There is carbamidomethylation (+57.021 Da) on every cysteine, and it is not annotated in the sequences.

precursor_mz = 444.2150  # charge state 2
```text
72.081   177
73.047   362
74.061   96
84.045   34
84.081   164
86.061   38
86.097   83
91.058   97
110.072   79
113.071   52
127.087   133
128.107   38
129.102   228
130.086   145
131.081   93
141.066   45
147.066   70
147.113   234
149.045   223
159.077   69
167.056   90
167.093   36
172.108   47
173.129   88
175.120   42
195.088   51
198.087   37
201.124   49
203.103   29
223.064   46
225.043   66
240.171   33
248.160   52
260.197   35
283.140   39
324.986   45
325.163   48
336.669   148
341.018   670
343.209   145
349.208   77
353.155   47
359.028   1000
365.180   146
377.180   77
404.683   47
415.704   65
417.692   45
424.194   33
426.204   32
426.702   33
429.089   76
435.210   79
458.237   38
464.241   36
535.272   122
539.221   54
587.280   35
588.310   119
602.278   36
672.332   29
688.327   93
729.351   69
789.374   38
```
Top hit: GTGHADTTK
Reliability: 0.99
Alternatives: none close
Molecular formula: C35H58N12O15 | Calculated mass: 886.4145 Da | Taxon: Homo sapiens | Measured neutral mass: 886.415 Da
Fragment annotation:
- 74.061: immonium T
- 84.081: immonium K-NH3
- 110.072: immonium H
- 129.102: y1-H2O
- 130.086: y1-NH3
- 131.081: a2
- 141.066: b2-H2O
- 147.113: y1
- 159.077: b2
- 198.087: b3-H2O
- 248.160: y2
- 325.163: a4
- 336.669: y6²⁺
- 349.208: y3
- 353.155: b4
- 365.180: y7²⁺
- 415.704: y8²⁺
- 424.194: b5
- 435.210: p-H2O²⁺
- 535.272: y5
- 539.221: b6
- 672.332: y6
- 729.351: y7

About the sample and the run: Sampled organism(s): Homo sapiens. The sample: treatment: bait: biotinylated LINC00955 RNA probe. The enzyme used for digestion was trypsin. Instrument: Q Exactive HF; fragmentation: HCD.